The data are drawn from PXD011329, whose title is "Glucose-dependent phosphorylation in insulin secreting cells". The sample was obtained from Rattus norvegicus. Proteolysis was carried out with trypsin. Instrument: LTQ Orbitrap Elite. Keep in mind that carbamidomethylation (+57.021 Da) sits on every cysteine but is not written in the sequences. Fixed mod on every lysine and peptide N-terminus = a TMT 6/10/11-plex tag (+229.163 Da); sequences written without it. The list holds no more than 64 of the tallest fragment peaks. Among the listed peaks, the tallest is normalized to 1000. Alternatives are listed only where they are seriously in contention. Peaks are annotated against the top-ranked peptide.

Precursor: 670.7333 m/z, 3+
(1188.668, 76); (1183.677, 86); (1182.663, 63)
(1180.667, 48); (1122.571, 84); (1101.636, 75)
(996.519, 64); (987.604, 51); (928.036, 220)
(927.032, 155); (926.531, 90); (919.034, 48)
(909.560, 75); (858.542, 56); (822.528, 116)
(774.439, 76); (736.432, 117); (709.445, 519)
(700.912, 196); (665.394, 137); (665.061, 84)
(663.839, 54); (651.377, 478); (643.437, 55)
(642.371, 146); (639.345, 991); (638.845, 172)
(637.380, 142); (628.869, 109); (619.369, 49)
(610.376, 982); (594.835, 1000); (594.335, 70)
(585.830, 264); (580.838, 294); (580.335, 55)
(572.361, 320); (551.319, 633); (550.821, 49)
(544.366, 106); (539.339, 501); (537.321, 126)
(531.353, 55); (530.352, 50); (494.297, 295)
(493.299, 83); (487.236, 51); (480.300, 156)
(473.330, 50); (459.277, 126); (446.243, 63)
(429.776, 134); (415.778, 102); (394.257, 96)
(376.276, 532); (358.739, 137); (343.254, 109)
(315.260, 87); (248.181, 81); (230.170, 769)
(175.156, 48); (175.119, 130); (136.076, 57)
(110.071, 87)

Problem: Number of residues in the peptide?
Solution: Peptide length = 12 residues.

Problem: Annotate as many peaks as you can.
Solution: y1 at 376.276, y2 at 539.339, y3 at 610.376, y4 at 709.445, y5 at 822.528, y6 at 909.560, b2(2+) at 358.739, b3(2+) at 394.257, b4 at 858.542, b4(2+) at 429.776, b5(2+) at 494.297, b6 at 1101.636, b6(2+) at 551.319, b7 at 1188.668, b7(2+) at 594.835, b8(2+) at 651.377, b9(2+) at 700.912, b10(2+) at 736.432, y10-17(2+) at 639.345, b7-18(2+) at 585.830, b8-18(2+) at 642.371, parent-17(3+) at 665.061, Imm-Y at 136.076, intact tag at 230.170, parent-17(3+) M+1 at 665.394

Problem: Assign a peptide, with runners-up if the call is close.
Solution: KEAAENSLVAYK
Conf.: very strong

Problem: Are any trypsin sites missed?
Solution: n = 1; after K1.

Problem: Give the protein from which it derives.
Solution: 14-3-3 protein epsilon (Ywhae, P62260), residues 142 to 153.

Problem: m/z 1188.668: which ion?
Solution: m/z 1188.668 is labelled b7, which refers to the first 7 residues (KEAAENS), charge 1+.

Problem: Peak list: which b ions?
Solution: b2, b3, b4, b5, b6, b7, b8, b9 and b10.